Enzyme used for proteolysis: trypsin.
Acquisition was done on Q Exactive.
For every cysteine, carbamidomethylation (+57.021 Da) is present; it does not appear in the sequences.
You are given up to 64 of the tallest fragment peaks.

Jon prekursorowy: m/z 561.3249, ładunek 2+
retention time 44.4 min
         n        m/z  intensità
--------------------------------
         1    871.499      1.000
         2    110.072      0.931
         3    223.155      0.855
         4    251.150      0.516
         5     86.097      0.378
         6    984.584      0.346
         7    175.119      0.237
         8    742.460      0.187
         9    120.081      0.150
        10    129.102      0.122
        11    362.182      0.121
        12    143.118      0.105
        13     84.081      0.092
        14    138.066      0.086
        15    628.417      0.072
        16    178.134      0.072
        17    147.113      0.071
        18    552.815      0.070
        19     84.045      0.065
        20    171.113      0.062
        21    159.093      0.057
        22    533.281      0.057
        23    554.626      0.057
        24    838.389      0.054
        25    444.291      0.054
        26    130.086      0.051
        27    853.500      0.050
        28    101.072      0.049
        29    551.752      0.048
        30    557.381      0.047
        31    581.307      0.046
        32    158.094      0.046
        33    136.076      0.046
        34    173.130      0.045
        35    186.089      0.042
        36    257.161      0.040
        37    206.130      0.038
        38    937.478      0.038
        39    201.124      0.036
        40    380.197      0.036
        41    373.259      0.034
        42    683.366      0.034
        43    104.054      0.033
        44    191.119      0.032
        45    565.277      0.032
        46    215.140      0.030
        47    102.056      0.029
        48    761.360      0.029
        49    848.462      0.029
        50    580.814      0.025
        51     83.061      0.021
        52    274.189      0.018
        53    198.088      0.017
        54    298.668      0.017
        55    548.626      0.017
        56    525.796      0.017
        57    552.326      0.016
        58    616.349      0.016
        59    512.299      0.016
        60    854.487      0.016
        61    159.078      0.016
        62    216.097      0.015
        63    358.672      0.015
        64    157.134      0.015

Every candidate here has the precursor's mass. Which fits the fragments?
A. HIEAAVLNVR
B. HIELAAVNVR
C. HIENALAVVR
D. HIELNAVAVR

Answer C: HIENALAVVR. Matched b and y ions by option: 8 for A, 8 for B, 13 for C and 9 for D.

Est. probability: 99%
Identified fragments: y(1) +R 175.119, y(2) +V 274.189, y(3) +V 373.259, y(4) +A 444.291, y(5) +L 557.381, y(6) +A 628.417, y(7) +N 742.460, y(8) +E 871.499, y(9) +I 984.584, b(2) +HI 251.150, b(3) +E 380.197, b(5) +NA 565.277, b(8) +LAV 848.462, y(1)-NH3 158.094, y(2)-NH3 257.161, y(8)-H2O 853.500, y(8)-NH3 854.487, b(3)-H2O 362.182, a(2) 223.155, parent-H2O++ 552.326, parent-NH3++ 552.815, int. AV-CO 143.118, int. AV 171.113, int. NA 186.089, Imm-E-H2O 84.045, Imm-L/I 86.097, Imm-E 102.056, Imm-H 110.072